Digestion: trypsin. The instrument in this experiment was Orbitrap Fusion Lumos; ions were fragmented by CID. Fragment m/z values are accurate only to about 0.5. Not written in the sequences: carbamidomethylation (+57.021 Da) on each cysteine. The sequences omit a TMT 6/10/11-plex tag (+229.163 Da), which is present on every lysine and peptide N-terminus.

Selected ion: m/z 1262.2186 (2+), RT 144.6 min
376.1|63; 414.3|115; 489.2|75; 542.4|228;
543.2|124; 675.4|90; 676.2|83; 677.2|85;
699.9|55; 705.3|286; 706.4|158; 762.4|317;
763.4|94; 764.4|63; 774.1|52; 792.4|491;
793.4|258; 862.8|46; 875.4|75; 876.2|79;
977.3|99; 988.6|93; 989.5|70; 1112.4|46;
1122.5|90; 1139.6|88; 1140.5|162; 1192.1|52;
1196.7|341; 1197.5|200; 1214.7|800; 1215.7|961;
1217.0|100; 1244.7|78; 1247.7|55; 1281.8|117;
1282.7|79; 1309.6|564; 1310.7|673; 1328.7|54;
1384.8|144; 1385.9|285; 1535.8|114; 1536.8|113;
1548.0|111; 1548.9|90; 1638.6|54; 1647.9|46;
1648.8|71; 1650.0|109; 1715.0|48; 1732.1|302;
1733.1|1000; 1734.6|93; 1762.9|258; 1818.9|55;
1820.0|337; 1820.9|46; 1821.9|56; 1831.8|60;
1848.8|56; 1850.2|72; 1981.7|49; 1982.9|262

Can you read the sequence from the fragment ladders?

A precursor at m/z 1262.2186 with charge 2+ means a neutral mass of 2522.423 Da.

Take water plus a proton (19.018) as the start and read the y series from the C-terminus:
y1 376.1: +357.1 = K(+229.16)
y2 489.2: +113.1 = L/I
y3 675.4: +186.2 = W
y4 762.4: +87.0 = S
y5 875.4: +113.0 = L/I
y6 988.6: +113.2 = L/I
y8 1214.7: +226.1 = a gap consistent with E + P, or L/I + L/I
y10 1384.8: +170.1 = a gap consistent with A + V, or G + L/I
y11 1548.0: +163.2 = Y
y13 1732.1: +184.1 = a gap consistent with A + L/I, or P + S
y14 1818.9: +86.8 = S
From the last y ion up to MH+: 704.5 = a gap of unknown composition

For the b series, read from the N-terminus and start from a proton (1.007):
b2 414.3: +413.3 = a gap consistent with A + L/I, or P + S, after taking off the terminal +229.16
b3 542.4: +128.1 = Q
b4 705.3: +162.9 = Y
b5 792.4: +87.1 = S
b ion 1139.6: +347.2 = a gap of unknown composition
b ion 1196.7: +57.1 = G
b ion 1309.6: +112.9 = L/I
b ion 1535.8: +226.2 = a gap consistent with E + P, or L/I + L/I
b ion 1648.8: +113.0 = L/I
b ion 1848.8: +200.0 = a gap consistent with A + E, or L/I + S, or T + V
Remaining mass between the last b ion and MH+ - H2O: 656.6 = a gap of unknown composition

That gives {413.3}QYS{184.1}YGL{226.2}LLSWLK; these steps do not settle the rest. I and L are not distinguished.

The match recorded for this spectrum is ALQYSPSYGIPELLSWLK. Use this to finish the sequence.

413.3 Da is (tmt)-AL, whose residues add up to 413.284.
184.1 Da is PS, whose residues add up to 184.085.
226.2 Da is PE, whose residues add up to 226.095.
Peptide mass: 2522.419 Da (calculated).

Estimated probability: 99%
Fragment ions:
376.1,y1
414.3,b2
489.2,y2
542.4,b3
675.4,y3
677.2,a4
705.3,b4
706.4,b4 13C
762.4,y4
763.4,y4 13C
792.4,b5
793.4,b5 13C
875.4,y5
988.6,y6
989.5,y6 13C
1112.4,y17++
1122.5,b8-NH3
1139.6,b8
1196.7,b9
1197.5,b9 13C
1214.7,y8
1309.6,b10
1310.7,y9-NH3
1384.8,y10
1535.8,b12
1536.8,b12 13C
1548.0,y11
1548.9,y11 13C
1648.8,b13
1715.0,y13-NH3
1732.1,y13
1818.9,y14
1831.8,b15-NH3
1848.8,b15